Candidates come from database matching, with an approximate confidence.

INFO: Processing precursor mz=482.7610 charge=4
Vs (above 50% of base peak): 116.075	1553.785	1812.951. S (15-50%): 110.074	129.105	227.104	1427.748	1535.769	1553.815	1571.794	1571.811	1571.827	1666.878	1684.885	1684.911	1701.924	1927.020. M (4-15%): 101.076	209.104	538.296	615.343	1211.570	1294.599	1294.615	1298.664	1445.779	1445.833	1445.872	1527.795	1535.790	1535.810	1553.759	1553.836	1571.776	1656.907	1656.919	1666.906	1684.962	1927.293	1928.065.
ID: IKDVFHNHGIHATTIQP (highly likely, 90%)
Modifications: none
Monoisotopic mass: 1927.0064 Da
Precursor error: +4.4 ppm
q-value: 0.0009
Source protein: Proton-coupled zinc antiporter SLC30A1 (SLC30A1, Q9Y6M5)
Residues: 403-419
Protein's organism: Homo sapiens
Observed mass: 1927.015 Da
Order not fixed by the main ion series: I1-H11, A12-T14
Identified fragments: y_1 = 116.075, b_11 = 1298.664, b_14 = 1571.811, b_15 = 1684.885, b_16 = 1812.951, y_2-NH3 = 227.104, b_14-H2O = 1553.785, b_15-H2O = 1666.878, a_15 = 1656.907, internal HA = 209.104, immonium H = 110.074

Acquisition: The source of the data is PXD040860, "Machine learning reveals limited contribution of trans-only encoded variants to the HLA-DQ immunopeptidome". Organism(s): Homo sapiens. Sample details: run type: fraction series; strain: IHW09100; material: HLA-homozygous B lymphoblastoid cells; medium: RPMI with 15% fetal bovine serum and sodium pyruvate; extract: HLA-DQ-bound peptides (SPVL3 antibody affinity eluate); fraction: RP-HPLC fraction 19. Sample preparation did not include digestion with a protease. Data were collected on TripleTOF 5600.